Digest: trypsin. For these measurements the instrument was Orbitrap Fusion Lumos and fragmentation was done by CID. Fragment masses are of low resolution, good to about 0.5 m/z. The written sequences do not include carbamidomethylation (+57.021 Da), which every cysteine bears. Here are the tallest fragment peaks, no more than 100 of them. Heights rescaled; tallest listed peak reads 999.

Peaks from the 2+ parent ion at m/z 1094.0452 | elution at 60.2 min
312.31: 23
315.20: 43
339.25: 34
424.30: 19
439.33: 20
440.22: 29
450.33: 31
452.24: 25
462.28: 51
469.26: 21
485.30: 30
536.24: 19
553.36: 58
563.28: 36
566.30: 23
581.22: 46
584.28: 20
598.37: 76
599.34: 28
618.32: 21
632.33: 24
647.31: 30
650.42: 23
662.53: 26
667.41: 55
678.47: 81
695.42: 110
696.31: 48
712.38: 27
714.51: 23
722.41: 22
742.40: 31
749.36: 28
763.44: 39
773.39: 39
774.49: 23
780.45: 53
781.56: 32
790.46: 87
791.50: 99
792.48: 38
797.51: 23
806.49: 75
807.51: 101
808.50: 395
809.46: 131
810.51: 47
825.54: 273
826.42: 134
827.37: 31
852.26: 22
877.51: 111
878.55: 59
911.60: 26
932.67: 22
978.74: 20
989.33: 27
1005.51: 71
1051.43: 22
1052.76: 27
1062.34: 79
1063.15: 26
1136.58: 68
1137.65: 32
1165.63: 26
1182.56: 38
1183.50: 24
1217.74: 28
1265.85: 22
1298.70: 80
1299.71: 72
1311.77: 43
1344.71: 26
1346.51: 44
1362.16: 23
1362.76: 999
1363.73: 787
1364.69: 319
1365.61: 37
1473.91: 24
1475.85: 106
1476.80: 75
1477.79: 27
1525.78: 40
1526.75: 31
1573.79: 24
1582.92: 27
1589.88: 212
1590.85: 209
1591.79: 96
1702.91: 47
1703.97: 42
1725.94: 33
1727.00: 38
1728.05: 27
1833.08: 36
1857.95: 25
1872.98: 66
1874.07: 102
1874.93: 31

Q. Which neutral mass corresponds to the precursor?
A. 2186.076 Da, obtained as 2 × (m/z − 1.00728).

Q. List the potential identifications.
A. AGLNEINLPEMQAGSSIM(+15.99)PAK
Conf.: very high
Lower-ranked matches: nothing close

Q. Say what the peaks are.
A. y3 315.20, b4-NH3 339.25, y4 462.28, b5 485.30, b6 598.37, b6 M+1 599.34, y6 662.53, b7-NH3 695.42, b7-NH3 M+1 696.31, b7 712.38, y7 749.36, a8 797.51, y8 806.49, b8-H2O 807.51, b8-NH3 808.50, b8-NH3 M+1 809.46, b8 825.54, b8 M+1 826.42, y9 877.51, y9 M+1 878.55, y10 1005.51, y11 1136.58, y11 M+1 1137.65, b11-NH3 1165.63, y13-H2O 1344.71, y13 1362.76, y13 M+1 1363.73, y14 1475.85, y14 M+1 1476.80, b15 1525.78, b15 M+1 1526.75, y15 1589.88, y15 M+1 1590.85, y16 1702.91, y16 M+1 1703.97, b17 1725.94, b17 M+1 1727.00, b18 1872.98

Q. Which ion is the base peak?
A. mz=1362.76; ion=y13; description=the last 13 residues (PEMQAGSSIMPAK), charge 1+

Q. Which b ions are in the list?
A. b5, b6, b7, b8, b15, b17 and b18.

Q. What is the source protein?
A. Aspartate ammonia-lyase (aspA, U1EXG3), residues 218 to 238.